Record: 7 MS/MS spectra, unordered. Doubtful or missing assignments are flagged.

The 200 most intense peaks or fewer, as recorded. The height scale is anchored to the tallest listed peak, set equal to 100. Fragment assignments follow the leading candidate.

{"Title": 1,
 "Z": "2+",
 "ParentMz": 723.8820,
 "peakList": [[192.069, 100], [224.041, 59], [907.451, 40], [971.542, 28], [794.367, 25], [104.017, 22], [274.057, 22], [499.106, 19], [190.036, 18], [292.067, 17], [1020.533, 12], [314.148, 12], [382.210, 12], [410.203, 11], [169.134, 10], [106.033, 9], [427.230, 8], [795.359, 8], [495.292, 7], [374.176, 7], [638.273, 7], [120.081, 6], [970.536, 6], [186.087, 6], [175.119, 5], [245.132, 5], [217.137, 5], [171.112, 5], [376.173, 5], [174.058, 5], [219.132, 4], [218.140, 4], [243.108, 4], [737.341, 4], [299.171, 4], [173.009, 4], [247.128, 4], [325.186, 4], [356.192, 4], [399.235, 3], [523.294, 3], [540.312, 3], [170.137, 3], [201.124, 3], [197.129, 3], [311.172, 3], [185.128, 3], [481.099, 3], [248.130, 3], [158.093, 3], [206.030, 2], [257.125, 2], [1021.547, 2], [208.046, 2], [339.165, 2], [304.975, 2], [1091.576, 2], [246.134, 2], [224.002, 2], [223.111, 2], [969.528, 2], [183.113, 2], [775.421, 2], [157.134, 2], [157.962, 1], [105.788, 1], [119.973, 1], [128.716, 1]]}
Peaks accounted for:
175.12  y1 +R
638.27  y6
737.34  y7 +V
794.37  y8 +G
907.45  y9 +L
1020.53  y10 +I
1091.58  y11 +A
171.11  b2 +LG
356.19  b4 +AN
427.23  b5 +A
540.31  b6 +I
158.09  y1-NH3
339.17  b4-NH3
410.20  b5-NH3
523.29  b6-NH3
399.24  a5
243.11  internal-GAN
257.13  internal-ANA
299.17  internal-NAI
314.15  internal-GANA
Top hit: LGANAILGVSMACAR
Conf.: highly likely, 90%
Lower-ranked matches: nothing close

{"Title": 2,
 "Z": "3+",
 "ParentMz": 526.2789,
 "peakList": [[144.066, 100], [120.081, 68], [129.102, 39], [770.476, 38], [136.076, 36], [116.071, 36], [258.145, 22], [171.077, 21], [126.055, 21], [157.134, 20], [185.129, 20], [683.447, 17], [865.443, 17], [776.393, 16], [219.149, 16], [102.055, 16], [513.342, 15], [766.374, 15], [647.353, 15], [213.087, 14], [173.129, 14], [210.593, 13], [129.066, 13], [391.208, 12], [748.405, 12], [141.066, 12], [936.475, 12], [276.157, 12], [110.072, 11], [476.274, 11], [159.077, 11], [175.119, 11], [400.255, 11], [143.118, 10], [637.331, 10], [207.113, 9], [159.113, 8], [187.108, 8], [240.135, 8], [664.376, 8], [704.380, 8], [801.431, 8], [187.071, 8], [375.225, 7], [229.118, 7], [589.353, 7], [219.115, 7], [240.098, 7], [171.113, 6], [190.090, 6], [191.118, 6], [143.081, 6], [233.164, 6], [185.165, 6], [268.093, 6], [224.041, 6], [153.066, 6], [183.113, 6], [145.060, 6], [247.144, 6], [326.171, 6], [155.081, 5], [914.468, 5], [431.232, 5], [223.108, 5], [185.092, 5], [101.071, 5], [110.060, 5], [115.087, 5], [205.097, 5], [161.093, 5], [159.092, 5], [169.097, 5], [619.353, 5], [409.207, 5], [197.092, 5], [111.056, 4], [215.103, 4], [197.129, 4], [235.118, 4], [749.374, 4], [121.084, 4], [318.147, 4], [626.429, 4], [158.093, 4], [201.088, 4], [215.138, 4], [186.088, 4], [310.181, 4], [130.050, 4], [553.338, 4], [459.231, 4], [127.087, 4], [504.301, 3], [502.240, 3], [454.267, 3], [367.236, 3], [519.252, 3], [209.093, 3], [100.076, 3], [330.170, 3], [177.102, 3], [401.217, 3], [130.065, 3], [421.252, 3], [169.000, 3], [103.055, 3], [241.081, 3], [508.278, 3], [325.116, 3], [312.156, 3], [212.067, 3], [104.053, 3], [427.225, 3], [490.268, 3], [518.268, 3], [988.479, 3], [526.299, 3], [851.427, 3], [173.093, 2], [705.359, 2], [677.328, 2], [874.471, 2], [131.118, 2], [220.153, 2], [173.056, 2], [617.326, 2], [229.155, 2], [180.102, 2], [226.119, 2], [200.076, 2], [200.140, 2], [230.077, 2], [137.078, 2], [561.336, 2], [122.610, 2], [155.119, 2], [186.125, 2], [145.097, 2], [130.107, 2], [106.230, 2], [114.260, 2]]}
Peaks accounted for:
276.16  y2 +EK
375.23  y3 +V
476.27  y4 +T
589.35  y5 +L
704.38  y6 +D
801.43  y7 +P
401.22  y7^2+
391.21  b3 +AYR
504.30  b4 +L
647.35  b5 +E[+14.0157]
776.39  b6 +E
988.48  b8 +PD
129.10  y1-H2O
258.15  y2-H2O
207.11  a2
619.35  a5
102.06  imm. E
136.08  imm. Y
130.11  y1-H2O 13C
137.08  imm. Y 13C
Top hit: AYRLE[+14.0157]EPDLTVEK
Conf.: more likely than not, 70%
Lower-ranked matches: nothing close

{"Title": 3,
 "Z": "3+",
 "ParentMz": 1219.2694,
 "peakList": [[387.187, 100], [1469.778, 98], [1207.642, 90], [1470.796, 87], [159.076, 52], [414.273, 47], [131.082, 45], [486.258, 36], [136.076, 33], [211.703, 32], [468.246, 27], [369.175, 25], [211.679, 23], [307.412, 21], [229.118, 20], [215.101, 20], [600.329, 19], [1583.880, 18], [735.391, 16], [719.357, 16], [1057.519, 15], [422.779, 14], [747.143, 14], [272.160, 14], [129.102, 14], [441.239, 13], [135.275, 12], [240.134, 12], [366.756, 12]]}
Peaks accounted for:
414.27  y4
600.33  y6 +GE
1469.78  y14
735.39  y14^2+
159.08  b2 +SA
272.16  b3 +L
387.19  b4 +D
486.26  b5 +V
129.10  y1-H2O
369.18  b4-H2O
468.25  b5-H2O
131.08  a2
215.10  internal-DV
229.12  internal-LD
136.08  imm. Y
Top hit: SALDVVDDSYANGIYDEFVIPSVITKEN[+0.9840]GEPVAK
Conf.: about even, 60%
Lower-ranked matches: nothing close

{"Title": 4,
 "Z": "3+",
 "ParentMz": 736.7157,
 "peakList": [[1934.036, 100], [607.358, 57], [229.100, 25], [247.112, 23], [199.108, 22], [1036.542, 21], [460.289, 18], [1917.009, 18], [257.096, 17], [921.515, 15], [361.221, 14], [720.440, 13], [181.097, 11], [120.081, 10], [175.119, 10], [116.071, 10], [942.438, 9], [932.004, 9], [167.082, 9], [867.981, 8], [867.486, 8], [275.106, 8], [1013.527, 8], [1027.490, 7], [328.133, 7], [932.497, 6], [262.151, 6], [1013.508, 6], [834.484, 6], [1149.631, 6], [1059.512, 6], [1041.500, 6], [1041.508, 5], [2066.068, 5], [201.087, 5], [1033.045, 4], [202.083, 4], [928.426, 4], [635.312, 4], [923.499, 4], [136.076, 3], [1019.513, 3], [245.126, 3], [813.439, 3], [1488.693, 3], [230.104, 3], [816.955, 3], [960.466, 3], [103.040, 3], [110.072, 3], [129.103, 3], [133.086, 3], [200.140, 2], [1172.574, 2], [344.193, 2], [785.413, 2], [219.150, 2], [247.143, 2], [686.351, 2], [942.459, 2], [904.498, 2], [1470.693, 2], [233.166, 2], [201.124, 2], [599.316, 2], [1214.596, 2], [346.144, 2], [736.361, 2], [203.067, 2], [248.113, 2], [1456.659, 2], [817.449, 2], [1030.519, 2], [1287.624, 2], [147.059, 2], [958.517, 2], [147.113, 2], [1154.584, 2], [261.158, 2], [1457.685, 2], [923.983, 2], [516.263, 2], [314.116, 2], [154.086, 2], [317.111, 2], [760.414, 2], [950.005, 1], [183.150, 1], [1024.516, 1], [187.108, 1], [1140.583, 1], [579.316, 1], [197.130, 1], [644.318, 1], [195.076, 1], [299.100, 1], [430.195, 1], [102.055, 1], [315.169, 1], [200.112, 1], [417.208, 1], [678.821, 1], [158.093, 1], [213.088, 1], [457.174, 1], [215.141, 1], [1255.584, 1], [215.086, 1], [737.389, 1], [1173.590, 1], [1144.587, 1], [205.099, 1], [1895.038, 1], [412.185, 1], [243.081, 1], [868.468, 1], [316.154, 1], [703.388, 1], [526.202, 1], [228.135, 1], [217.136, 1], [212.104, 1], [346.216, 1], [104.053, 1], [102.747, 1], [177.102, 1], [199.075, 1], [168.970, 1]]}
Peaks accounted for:
175.12  y1 +R
262.15  y2 +S
361.22  y3 +V
460.29  y4 +V
607.36  y5 +F
720.44  y6 +I
834.48  y7 +N
921.52  y8 +S
1036.54  y9 +D
1149.63  y10 +I
760.41  y13^2+ +RDV
816.96  y14^2+ +L
867.49  y15^2+ +T
932.00  y16^2+ +E
1934.04  y17 +A
1033.05  y18^2+ +M
275.11  b2 +E[+14.0157]M
346.14  b3 +A
1059.51  b9
1287.62  b11 +ID
644.32  b11^2+
1488.69  b13 +SN
158.09  y1-NH3
245.13  y2-NH3
344.19  y3-NH3
904.50  y8-NH3
1019.51  y9-NH3
923.50  y16-NH3^2+
1917.01  y17-NH3
958.52  y17-H2O^2+
1024.52  y18-NH3^2+
257.10  b2-H2O
328.13  b3-H2O
457.17  b4-H2O
942.44  b8-H2O
1041.50  b9-H2O
1154.58  b10-H2O
635.31  b11-H2O^2+
678.82  b12-H2O^2+
1470.69  b13-H2O
116.07  a1
247.11  a2
187.11  internal-VS
197.13  internal-TL-H2O
200.14  internal-NI-CO
201.09  internal-AE
202.08  internal-SN
203.07  internal-DS
215.14  internal-TL
219.15  internal-FV-CO
228.14  internal-NI
233.17  internal-IF-CO
247.14  internal-FV
261.16  internal-IF
299.10  internal-DSN-H2O
315.17  internal-SNI
317.11  internal-DSN
346.22  internal-FVV
430.20  internal-IDSN
102.06  imm. E
104.05  imm. M
120.08  imm. F
248.11  a2 13C
867.98  y15^2+ 13C
932.50  y16^2+ 13C
Top hit: E[+14.0157]MAETLRDVIDSNIFVVSR
Conf.: highly likely, 90%
Lower-ranked matches: nothing close
PTMs: methylation on E1 | Monoisotopic mass: 2207.1256 Da | Cleavages seen: 16 of 18 | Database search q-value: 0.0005 | Order taken from the database: R7-V9

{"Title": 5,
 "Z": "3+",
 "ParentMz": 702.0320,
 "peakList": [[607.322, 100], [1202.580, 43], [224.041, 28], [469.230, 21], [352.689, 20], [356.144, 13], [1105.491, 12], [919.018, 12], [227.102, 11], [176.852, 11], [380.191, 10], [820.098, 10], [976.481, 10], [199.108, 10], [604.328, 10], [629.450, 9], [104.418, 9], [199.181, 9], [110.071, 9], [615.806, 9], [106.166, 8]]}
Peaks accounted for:
976.48  y8
1202.58  y10 +PE
380.19  b3 +E[+14.0157]HV
607.32  b5 +IN
352.69  b6^2+ +P
199.11  internal-PE-CO
227.10  internal-PE
356.14  internal-PEE
469.23  internal-PEEL
110.07  imm. H
Top hit: E[+14.0157]HVINPVVPEELIDEETK
Conf.: about even, 40%
Lower-ranked matches: nothing close

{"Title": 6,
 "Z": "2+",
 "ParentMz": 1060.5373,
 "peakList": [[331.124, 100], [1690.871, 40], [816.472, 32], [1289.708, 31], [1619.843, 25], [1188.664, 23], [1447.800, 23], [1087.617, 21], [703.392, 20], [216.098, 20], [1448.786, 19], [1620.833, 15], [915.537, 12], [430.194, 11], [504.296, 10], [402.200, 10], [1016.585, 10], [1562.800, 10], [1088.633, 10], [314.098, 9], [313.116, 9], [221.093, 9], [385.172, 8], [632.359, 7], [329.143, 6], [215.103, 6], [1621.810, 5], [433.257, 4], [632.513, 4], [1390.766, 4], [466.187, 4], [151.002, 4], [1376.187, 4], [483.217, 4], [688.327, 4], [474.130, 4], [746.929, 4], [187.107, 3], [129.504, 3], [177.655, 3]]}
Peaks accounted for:
433.26  y3 +MIR[+14.0157]
504.30  y4 +A
632.36  y5 +Q
703.39  y6 +A
816.47  y7 +L
915.54  y8 +V
1016.59  y9 +T
1087.62  y10 +A
1188.66  y11 +T
1289.71  y12 +T
1390.77  y13 +T
1447.80  y14 +G
1562.80  y15 +D
1619.84  y16 +G
1690.87  y17 +A
216.10  b2 +TN
331.12  b3 +D
430.19  b4 +V
313.12  b3-H2O
314.10  b3-NH3
483.22  b5-H2O
187.11  internal-DV-CO
215.10  internal-DV
329.14  internal-NDV
1620.83  y16 13C
Top hit: TNDVAGDGTTTATVLAQAMIR[+14.0157]
Conf.: highly likely, 85%
Lower-ranked matches: nothing close
PTMs: methylation on R21 | Monoisotopic mass: 2119.0579 Da | Cleavages seen: 17 of 20 | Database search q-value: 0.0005 | Order taken from the database: T1-N2, M19-R21

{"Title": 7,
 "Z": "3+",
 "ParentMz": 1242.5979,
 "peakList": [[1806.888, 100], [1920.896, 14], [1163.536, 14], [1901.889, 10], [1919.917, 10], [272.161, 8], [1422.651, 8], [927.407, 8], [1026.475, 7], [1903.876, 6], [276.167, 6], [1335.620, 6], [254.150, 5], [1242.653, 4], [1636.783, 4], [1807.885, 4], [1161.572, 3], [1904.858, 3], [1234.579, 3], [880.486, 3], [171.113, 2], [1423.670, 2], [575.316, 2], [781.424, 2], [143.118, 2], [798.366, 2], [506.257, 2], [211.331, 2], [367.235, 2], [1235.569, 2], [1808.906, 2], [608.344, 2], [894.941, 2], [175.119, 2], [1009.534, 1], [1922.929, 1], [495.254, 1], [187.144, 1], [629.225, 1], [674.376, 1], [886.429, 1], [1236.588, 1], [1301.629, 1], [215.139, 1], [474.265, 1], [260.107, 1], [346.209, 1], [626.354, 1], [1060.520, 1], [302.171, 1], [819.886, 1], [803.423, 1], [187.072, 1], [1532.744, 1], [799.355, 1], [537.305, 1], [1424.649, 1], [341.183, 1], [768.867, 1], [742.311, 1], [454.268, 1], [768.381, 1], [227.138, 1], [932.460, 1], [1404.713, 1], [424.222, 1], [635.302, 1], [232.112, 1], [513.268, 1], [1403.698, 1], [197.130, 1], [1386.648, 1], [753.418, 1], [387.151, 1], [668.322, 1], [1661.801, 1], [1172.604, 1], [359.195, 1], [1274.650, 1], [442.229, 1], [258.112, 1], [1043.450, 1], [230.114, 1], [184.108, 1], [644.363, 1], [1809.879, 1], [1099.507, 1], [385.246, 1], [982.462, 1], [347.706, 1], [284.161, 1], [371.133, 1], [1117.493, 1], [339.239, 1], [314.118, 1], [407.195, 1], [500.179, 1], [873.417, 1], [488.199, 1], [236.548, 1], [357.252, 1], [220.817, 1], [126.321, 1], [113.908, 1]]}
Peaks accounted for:
175.12  y1 +R
1163.54  y20^2+
187.07  b2 +DA
258.11  b3 +A
442.23  b5 +LA
424.22  b5-H2O
230.11  a3
1236.59  p-H2O^3+
Top hit: DAALAENAGVDILFTPDAHDM[+15.9949]YPGEKN[+0.9840]VTIHVER
Conf.: about even, 40%
Lower-ranked matches: nothing close

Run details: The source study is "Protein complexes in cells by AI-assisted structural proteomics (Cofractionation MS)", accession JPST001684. Species: Bacillus subtilis subsp. subtilis str. 168. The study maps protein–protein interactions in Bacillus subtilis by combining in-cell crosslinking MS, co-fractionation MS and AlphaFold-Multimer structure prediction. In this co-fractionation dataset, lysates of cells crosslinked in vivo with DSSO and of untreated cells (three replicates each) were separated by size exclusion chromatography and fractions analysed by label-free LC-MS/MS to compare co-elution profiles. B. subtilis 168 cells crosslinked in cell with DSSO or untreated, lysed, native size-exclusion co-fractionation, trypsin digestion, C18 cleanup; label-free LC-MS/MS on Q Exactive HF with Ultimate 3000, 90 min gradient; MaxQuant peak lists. Cleaved with trypsin.